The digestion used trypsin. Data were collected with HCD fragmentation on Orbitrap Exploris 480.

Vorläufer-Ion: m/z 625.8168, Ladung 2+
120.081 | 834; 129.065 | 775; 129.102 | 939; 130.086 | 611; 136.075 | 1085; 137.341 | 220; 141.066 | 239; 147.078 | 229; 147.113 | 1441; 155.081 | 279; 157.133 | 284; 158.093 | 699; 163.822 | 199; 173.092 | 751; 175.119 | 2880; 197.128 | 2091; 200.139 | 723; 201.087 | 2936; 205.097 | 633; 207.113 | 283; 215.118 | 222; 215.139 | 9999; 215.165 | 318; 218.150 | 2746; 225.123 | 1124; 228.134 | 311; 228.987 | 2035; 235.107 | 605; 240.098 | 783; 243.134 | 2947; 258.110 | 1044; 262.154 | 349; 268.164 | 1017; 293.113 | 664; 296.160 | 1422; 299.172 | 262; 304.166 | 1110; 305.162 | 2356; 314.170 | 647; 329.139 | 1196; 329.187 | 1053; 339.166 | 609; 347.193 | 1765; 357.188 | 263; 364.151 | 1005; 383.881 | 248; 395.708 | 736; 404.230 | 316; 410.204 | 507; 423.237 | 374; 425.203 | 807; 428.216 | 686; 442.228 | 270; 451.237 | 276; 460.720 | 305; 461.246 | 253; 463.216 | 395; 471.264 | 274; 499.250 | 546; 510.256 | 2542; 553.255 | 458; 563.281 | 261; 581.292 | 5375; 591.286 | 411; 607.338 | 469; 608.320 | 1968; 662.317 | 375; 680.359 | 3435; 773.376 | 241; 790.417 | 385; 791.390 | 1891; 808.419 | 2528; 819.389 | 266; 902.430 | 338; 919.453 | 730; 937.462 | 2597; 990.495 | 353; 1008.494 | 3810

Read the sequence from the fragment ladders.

With a charge of 2+, the precursor at m/z 625.8168 amounts to 1249.619 Da as a neutral molecule.

y series (read from the C-terminus; start 19.018, water plus a proton):
y1 147.113: +128.095 = K
y2 218.150: +71.037 = A
y3 347.193: +129.043 = E
y4 510.256: +163.063 = Y
y5 581.292: +71.036 = A
y6 680.359: +99.067 = V
y7 808.419: +128.060 = Q
y8 937.462: +129.043 = E
y9 1008.494: +71.032 = A
Taking the last y ion from MH+ leaves 242.13 = tentatively E + L/I, or K + N, order unknown

b series, N-terminal end first, starting from the mass of a proton (1.007):
b2 243.134: +242.127 = tentatively E + L/I, or K + N, order unknown
b3 314.170: +71.036 = A

What the steps support is [242.127 Da]AEQVAYEAK; they leave the rest open.

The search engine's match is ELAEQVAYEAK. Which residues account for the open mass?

EL weighs 242.127, for the gap of 242.127.
Total: 1249.619 Da calculated, 1249.619 Da from the precursor.

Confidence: 99%
Peaks accounted for: 129.10 y(1)-H2O | 130.09 y(1)-NH3 | 136.08 imm Y | 147.11 y(1) | 173.09 AE-CO internal | 200.14 y(2)-H2O | 201.09 AE internal | 207.11 AY-CO internal | 215.14 a(2) | 218.15 y(2) | 225.12 b(2)-H2O | 228.13 QV internal | 235.11 AY internal | 240.10 EQ-H2O internal | 243.13 b(2) | 258.11 EQ internal | 293.11 YE internal | 296.16 b(3)-H2O | 299.17 QVA internal | 314.17 b(3) | 347.19 y(3) | 364.15 AYE internal | 395.71 y(7)-H2O^2+ | 425.20 b(4)-H2O | 428.22 AEQV internal | 442.23 LAEQ internal | 460.72 y(8)-NH3^2+ | 463.22 VAYE internal | 510.26 y(4) | 553.26 b(5)-H2O | 563.28 y(5)-H2O | 581.29 y(5) | 680.36 y(6) | 791.39 y(7)-NH3 | 808.42 y(7) | 919.45 y(8)-H2O | 937.46 y(8) | 990.50 y(9)-H2O | 1008.49 y(9)